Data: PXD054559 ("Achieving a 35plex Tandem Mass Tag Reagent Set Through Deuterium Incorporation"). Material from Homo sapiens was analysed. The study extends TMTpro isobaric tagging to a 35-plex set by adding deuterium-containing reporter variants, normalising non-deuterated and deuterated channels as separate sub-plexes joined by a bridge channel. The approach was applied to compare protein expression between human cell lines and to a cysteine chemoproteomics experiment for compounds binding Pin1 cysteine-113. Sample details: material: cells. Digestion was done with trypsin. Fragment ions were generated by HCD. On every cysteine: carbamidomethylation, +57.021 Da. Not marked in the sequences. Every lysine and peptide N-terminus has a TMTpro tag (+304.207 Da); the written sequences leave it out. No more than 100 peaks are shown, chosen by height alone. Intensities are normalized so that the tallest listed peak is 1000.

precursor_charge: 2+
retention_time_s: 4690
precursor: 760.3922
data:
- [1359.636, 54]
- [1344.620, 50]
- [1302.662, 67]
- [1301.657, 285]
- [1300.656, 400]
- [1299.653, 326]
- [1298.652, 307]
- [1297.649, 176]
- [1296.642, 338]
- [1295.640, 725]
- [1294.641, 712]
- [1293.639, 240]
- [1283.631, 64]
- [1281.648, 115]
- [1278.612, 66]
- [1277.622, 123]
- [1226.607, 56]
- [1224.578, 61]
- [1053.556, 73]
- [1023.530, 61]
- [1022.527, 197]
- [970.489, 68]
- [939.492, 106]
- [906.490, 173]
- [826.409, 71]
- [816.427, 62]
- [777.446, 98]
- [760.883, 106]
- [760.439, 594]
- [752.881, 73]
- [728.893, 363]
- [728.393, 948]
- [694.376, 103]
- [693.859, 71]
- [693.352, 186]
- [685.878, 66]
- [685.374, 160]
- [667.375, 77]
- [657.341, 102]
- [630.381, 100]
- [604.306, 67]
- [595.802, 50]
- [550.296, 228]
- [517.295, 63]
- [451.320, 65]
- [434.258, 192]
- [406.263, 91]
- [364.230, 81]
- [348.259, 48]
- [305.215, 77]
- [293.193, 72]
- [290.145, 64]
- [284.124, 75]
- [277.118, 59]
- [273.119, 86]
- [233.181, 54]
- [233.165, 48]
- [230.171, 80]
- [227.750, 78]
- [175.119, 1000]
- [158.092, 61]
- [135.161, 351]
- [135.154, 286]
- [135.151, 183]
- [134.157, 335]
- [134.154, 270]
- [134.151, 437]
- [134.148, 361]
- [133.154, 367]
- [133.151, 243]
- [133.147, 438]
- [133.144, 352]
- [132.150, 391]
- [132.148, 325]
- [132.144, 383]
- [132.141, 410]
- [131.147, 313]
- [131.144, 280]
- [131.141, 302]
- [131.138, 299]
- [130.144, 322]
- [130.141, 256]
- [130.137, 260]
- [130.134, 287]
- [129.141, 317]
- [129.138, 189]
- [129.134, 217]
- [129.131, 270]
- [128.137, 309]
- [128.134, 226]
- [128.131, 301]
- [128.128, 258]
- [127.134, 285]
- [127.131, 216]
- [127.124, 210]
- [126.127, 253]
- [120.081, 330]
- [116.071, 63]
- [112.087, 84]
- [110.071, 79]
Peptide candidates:
  EM[+15.9949]LFEFIDR | 0.99
Calculated mass: 1518.7713 Da
Precursor mass error: -1.0 ppm
Explained intensity: 70%
Backbone bonds with an ion: 6 of 8
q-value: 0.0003
From protein: mRNA-capping enzyme (RNGTT, O60942)
Protein positions: 556-564
Species: Homo sapiens
Labelled peaks: imm. R-NH3 = 112.087, imm. F = 120.081, reporter ion = 126.127, reporter ion = 127.124, reporter ion = 127.131, reporter ion = 127.134, reporter ion = 128.128, reporter ion = 128.131, reporter ion = 128.134, reporter ion = 128.137, reporter ion = 129.131, reporter ion = 129.134, reporter ion = 129.138, reporter ion = 129.141, reporter ion = 130.134, reporter ion = 130.137, reporter ion = 130.141, reporter ion = 130.144, reporter ion = 131.138, reporter ion = 131.141, reporter ion = 131.144, reporter ion = 131.147, reporter ion = 132.141, reporter ion = 132.144, reporter ion = 132.148, reporter ion = 132.150, reporter ion = 133.144, reporter ion = 133.147, reporter ion = 133.151, reporter ion = 133.154, reporter ion = 134.148, reporter ion = 134.151, reporter ion = 134.154, reporter ion = 134.157, reporter ion = 135.151, reporter ion = 135.154, reporter ion = 135.161, y1-NH3 = 158.092, y1 = 175.119, y2-NH3 = 273.119, y2 = 290.145, intact tag = 305.215, a1 = 406.263, b1 = 434.258, b2-CH4SO = 517.295, y4 = 550.296, b3-CH4SO = 630.381, b3 = 694.376, p-CH4SO²⁺ = 728.393, p-CH4SO²⁺ M+1 = 728.893, b4-CH4SO = 777.446, y6 = 826.409, b5-CH4SO = 906.490, y7 = 939.492, b5 = 970.489, y8-CH4SO = 1022.527, y8-CH4SO M+1 = 1023.530, b6-CH4SO = 1053.556